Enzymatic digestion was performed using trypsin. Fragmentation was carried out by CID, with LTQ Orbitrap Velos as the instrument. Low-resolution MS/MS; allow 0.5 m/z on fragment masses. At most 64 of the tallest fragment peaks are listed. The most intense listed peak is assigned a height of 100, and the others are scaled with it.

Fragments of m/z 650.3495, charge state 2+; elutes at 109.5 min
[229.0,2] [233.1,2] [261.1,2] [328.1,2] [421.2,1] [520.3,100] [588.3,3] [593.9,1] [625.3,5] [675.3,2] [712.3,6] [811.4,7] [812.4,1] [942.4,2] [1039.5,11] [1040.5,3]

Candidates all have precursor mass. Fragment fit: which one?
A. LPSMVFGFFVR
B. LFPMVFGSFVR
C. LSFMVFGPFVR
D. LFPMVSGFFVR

D
The number of matched b and y ions is 4 for A, 9 for B, 2 for C and 11 for D.

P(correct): 99%
Explained peaks:
a(2): 233.1
b(2): 261.1
y(3): 421.2
y(9)(2+): 520.3
b(5): 588.3
y(5): 625.3
b(6): 675.3
y(6): 712.3
y(7): 811.4
y(7) 13C: 812.4
y(8): 942.4
y(9): 1039.5
y(9) 13C: 1040.5